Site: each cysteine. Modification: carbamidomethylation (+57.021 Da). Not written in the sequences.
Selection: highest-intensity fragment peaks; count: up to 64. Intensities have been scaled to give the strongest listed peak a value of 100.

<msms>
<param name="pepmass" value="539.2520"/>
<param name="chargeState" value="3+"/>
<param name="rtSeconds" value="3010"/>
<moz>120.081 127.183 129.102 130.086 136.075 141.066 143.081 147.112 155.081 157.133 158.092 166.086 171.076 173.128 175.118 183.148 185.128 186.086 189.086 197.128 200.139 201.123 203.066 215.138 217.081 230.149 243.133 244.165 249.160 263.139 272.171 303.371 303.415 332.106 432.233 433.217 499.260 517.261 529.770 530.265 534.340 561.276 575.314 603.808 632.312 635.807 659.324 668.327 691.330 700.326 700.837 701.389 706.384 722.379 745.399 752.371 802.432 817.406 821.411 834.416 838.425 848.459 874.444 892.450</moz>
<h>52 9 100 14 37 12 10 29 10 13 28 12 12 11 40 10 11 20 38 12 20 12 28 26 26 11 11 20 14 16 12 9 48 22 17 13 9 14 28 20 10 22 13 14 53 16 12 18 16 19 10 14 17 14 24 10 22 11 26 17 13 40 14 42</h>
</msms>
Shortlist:
* SEESGEM[Oxidation]KFTEVAR	leaning
Explained peaks: F immonium = 120.081; y1-17 = 158.092; y1 = 175.118; a2 = 189.086; b2 = 217.081; y8^2+ = 499.260; y5 = 575.314; y11-64^2+ = 603.808; y11^2+ = 635.807; y12-64^2+ = 668.327; y12-18^2+ = 691.330; y12^2+ = 700.326; y6 = 722.379

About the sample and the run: The sample was digested using trypsin. MS/MS fragmentation: HCD.